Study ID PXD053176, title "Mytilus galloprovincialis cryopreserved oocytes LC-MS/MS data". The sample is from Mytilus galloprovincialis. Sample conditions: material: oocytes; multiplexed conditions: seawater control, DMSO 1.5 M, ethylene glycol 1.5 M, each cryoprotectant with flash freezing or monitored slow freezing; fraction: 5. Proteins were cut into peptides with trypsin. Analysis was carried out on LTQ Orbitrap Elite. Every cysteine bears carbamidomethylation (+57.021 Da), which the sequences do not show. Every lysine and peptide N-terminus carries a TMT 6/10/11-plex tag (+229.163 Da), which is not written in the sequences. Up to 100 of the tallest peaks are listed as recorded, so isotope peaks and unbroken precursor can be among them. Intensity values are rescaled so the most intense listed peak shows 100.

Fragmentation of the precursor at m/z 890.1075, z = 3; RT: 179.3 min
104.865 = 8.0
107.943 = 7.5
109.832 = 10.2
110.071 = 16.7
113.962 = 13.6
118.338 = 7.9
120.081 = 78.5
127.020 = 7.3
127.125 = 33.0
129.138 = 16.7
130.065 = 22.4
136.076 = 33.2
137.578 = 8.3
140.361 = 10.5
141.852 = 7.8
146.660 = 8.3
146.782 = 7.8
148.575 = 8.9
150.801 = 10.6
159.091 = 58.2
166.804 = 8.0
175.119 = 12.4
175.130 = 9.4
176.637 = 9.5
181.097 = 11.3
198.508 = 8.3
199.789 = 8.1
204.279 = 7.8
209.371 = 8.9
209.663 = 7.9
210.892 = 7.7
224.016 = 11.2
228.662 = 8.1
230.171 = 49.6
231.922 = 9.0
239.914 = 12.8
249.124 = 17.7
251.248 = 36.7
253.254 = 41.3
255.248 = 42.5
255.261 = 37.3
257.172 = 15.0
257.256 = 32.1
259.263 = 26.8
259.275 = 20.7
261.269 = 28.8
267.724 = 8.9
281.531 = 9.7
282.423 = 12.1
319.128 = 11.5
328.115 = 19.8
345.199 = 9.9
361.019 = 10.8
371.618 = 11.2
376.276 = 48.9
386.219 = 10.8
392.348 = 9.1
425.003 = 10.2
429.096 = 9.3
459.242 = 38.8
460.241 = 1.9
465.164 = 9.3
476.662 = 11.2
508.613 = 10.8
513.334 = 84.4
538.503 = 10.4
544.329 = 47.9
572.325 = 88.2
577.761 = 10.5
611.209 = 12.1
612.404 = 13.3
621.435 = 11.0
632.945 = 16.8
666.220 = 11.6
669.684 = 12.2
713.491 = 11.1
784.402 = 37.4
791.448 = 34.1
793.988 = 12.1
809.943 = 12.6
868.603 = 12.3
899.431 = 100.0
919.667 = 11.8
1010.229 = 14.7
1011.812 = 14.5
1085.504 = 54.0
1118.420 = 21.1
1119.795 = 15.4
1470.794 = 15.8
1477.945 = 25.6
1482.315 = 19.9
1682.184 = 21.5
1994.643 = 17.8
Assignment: DNIPDDWFEEFYQQVHK [0.99]
Mods: only the fixed ones; Elemental formula: C118[13C]8H176N26[15N]2O36; Calculated monoisotopic mass: 2667.3011 Da; Mass error: -0.2 ppm; Bond coverage: 9 of 16; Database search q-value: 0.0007; Taxon: Mytilus galloprovincialis; Neutral mass: 2667.301 Da; Order not shown by the fragments: P4-D5, F8-Q14
Interpreted peaks:
110.071  imm H
120.081  imm F
127.125  reporter
129.138  reporter
136.076  imm Y
159.091  imm W
230.171  cleaved tag
257.172  y2(2+)
328.115  internal-PDD
345.199  b1
376.276  y1
459.242  b2
460.241  b2+i
513.334  y2
544.329  a3
572.325  b3
612.404  y3
784.402  b5
899.431  b6
1085.504  b7